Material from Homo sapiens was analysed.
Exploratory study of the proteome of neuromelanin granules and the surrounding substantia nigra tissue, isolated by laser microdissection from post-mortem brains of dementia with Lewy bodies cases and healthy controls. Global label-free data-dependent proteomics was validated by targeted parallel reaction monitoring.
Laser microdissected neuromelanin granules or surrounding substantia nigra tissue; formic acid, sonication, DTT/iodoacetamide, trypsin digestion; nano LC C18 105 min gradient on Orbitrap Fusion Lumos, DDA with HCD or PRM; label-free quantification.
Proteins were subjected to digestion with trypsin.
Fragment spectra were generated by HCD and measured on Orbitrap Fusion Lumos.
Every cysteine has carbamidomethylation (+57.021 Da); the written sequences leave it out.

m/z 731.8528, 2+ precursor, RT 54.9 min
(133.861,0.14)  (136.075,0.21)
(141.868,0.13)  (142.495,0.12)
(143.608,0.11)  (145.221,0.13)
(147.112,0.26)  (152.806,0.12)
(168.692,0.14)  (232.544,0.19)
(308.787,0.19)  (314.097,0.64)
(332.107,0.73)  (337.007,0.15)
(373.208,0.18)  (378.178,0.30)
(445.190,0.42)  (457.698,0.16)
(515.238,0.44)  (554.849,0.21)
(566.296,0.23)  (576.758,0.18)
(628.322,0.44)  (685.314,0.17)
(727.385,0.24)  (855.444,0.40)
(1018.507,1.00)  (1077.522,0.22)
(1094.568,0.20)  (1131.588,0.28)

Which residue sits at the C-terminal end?
Lysine (K).

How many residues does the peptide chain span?
Its length is 12 residues.

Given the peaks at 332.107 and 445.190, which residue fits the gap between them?
Subtraction gives 113.083, which matches the residue mass of leucine or isoleucine (L/I) (113.084).

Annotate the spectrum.
147.112  y1+ +K
378.178  y3+ +AC
515.238  y4+ +H
628.322  y5+ +L
727.385  y6+ +V
855.444  y7+ +Q
1018.507  y8+ +Y
1131.588  y9+ +L
566.296  y9++
332.107  b3+ +DSE
445.190  b4+ +L
314.097  b3-H2O+
136.075  Imm-Y

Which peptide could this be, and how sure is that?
{"DSELYQVLHACK": "firm"}

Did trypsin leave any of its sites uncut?
The peptide contains none.

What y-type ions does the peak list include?
y1, y3, y4, y5, y6, y7, y8 and y9.

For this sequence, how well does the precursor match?
The calculated m/z equals 731.8534; accordingly, the error equals -0.8 ppm.